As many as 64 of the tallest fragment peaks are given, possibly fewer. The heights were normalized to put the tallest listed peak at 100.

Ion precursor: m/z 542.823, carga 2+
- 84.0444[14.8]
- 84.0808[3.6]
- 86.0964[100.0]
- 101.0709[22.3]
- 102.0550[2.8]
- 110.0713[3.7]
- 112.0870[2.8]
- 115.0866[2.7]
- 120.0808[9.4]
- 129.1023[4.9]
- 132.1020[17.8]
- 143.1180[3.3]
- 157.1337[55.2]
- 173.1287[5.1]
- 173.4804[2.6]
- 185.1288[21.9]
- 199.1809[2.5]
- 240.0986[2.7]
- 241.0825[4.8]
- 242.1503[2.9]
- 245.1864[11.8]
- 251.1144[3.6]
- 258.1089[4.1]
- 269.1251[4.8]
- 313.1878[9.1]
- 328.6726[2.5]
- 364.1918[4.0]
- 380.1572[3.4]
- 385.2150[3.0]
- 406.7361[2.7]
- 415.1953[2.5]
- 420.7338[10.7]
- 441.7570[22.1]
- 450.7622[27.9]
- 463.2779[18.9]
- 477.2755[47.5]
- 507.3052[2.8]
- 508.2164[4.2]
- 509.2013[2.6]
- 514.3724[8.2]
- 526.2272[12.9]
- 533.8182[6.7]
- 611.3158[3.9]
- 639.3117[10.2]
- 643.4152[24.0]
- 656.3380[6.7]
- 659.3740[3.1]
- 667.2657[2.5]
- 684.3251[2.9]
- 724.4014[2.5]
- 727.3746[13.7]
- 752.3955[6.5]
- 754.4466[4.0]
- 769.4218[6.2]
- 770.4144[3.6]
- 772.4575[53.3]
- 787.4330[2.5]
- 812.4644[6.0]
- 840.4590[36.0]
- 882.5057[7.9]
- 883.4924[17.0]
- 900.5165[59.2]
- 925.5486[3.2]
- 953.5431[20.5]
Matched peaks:
m/z 132.1020: y1 +L
m/z 245.1864: y2 +L
m/z 514.3724: y4 +RL
m/z 643.4152: y5 +E
m/z 772.4575: y6 +E
m/z 900.5165: y7 +Q
m/z 450.7622: y7(2+)
m/z 507.3052: y8(2+) +L
m/z 185.1288: b2 +AL
m/z 313.1878: b3 +Q
m/z 727.3746: b6 +EER
m/z 364.1918: b6(2+)
m/z 840.4590: b7 +L
m/z 420.7338: b7(2+)
m/z 953.5431: b8 +L
m/z 477.2755: b8(2+)
m/z 754.4466: y6-H2O
m/z 882.5057: y7-H2O
m/z 883.4924: y7-NH3
m/z 441.7570: y7-H2O(2+)
m/z 157.1337: a2
m/z 812.4644: a7
m/z 925.5486: a8
m/z 533.8182: p-H2O(2+)
m/z 240.0986: internal QE-H2O
m/z 242.1503: internal LQ
m/z 258.1089: internal QE
m/z 415.1953: internal EER
m/z 84.0444: imm. E-H2O
m/z 86.0964: imm. L/I
m/z 101.0709: imm. Q
m/z 102.0550: imm. E
m/z 112.0870: imm. R-NH3
Top candidate: ALQEERLLL
Match confidence: 99%
Other candidates: nothing close
Modifications: none
Formula: C48H85N13O15
Monoisotopic mass: 1083.6288 Da
Intensity explained: 81%
Backbone bonds with an ion: 8 of 8
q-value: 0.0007
Protein match: 4'-phosphopantetheine phosphatase (PANK4, Q9NVE7)
Protein positions: 682-690
Order taken from the database: none

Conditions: The analysed material came from Homo sapiens. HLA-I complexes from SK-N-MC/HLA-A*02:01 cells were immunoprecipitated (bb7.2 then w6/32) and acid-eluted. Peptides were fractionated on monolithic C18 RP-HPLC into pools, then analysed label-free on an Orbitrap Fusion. Experimental condition: run type: fraction series; strain: SK-N-MC expressing HLA-A*02:01; material: cells; health: Ewing sarcoma; treatment: interferon gamma; dose: 100 IU/mL; time: 24 h; extract: HLA class I peptides (bb7.2 immunoprecipitation); fraction: 5. No protease was added before measurement. The spectra come from Orbitrap Fusion, and fragmentation was by HCD.